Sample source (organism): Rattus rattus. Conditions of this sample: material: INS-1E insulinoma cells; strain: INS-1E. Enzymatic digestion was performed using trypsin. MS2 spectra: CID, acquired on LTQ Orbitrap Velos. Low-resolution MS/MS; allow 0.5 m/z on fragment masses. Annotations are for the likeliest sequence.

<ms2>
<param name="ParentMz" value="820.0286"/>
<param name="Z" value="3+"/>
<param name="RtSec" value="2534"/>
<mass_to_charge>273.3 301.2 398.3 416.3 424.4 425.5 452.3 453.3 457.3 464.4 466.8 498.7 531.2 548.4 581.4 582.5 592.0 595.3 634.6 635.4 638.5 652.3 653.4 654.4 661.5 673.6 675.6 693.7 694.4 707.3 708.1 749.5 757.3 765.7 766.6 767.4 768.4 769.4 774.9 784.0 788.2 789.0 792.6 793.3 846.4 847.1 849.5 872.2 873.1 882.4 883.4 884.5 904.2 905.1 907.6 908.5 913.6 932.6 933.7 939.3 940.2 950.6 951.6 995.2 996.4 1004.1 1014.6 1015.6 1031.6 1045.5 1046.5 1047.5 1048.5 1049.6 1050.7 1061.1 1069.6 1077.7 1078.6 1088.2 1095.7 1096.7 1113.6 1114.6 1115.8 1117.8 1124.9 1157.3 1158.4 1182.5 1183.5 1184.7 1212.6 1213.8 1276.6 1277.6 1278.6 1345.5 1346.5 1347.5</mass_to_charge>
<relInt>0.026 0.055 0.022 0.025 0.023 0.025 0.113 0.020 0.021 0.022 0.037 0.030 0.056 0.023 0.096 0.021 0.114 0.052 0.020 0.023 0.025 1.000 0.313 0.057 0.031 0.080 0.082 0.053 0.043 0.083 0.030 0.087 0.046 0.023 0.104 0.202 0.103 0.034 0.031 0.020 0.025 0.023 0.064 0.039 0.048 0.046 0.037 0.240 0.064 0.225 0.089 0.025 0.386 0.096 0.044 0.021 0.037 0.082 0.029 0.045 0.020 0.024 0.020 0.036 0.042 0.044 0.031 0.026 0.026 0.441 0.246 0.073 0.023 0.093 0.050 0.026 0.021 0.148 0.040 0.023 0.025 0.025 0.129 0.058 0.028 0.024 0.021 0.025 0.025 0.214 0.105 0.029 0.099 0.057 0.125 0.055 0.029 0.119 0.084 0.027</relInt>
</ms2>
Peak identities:
- a1, 424.4
- b1, 452.3
- b1 13C, 453.3
- b2, 581.4
- b2 13C, 582.5
- y9(2+), 592.0
- y4, 595.3
- y5-17, 635.4
- b3, 638.5
- y5, 652.3
- y5 13C, 653.4
- b9(2+), 707.3
- b4-17, 749.5
- b4, 766.6
- y6, 767.4
- y6 13C, 768.4
- b11(2+), 846.4
- y7, 882.4
- y7 13C, 883.4
- b12(2+), 904.2
- b5, 913.6
- b13(2+), 932.6
- y16(2+), 1004.1
- b6, 1014.6
- y8, 1045.5
- y8 13C, 1046.5
- b15(2+), 1061.1
- b7, 1113.6
- b7 13C, 1114.6
- y9, 1182.5
- y9 13C, 1183.5
- b8, 1276.6
- b8 13C, 1277.6
- y10, 1345.5
- y10 13C, 1346.5
Best hit: (itraq8)-FEGQM(ox)TVYHYDDGPC(cam)YR (0.99)
Modifications: an iTRAQ 8-plex tag on the N-terminus, oxidation on M5 and carbamidomethylation on C15
Theoretical neutral mass: 2457.0672 Da
Precursor mass error: -1.3 ppm
Explained intensity: 64%
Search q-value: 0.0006
Protein: Adenylyltransferase and sulfurtransferase MOCS3 (Mocs3, A0ABK0L1R3)
Location: 300-316
Residues the ladder does not order: P14-C15, Y16-R17